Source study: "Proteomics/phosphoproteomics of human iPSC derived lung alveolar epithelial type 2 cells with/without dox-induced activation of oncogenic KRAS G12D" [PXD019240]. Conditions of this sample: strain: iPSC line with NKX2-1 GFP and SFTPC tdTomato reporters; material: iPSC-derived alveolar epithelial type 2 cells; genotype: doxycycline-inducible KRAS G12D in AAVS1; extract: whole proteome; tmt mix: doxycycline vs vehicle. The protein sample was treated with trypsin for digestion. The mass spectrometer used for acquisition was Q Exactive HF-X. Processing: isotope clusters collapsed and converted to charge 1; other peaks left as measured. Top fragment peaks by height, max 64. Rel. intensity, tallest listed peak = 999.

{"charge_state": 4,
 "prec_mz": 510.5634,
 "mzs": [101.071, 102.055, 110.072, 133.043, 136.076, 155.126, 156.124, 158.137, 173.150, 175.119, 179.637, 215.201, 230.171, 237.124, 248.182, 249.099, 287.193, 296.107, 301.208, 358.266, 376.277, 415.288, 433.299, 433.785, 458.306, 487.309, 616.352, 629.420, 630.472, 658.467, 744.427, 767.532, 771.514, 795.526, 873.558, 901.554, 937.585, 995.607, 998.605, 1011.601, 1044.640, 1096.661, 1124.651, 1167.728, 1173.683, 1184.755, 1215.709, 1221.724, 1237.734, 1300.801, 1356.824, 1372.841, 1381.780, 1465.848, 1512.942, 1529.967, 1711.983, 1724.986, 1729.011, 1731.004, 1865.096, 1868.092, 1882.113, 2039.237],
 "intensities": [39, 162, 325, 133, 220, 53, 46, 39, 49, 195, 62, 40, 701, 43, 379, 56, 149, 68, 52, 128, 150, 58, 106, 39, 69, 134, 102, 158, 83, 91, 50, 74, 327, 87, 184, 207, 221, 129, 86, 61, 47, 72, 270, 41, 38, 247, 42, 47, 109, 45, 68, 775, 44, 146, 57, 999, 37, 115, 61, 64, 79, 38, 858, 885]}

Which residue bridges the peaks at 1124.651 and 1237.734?
For a gap of 113.083, the match is leucine or isoleucine (L/I), with residue mass 113.084.

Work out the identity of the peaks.
2039.237: precursor+ | 230.171: whole tag | 110.072: imm. H | 1124.651: b_6+ | 175.119: y_1+ | 102.055: imm. E | 995.607: b_5+ | 1237.734: b_7+ | 658.467: b_2+ | 795.526: b_3+ | 630.472: a_2+ | 767.532: a_3+ | 1096.661: a_6+ | 458.306: y_6++ | 301.208: b_1+ | 1044.640: y_7+ | 1381.780: y_10+ | 433.785: b_4++ | 101.071: imm. Q | 1173.683: y_8+

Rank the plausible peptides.
1. (tmt)-AK(tmt)HAEELAAQK(tmt)R 0.99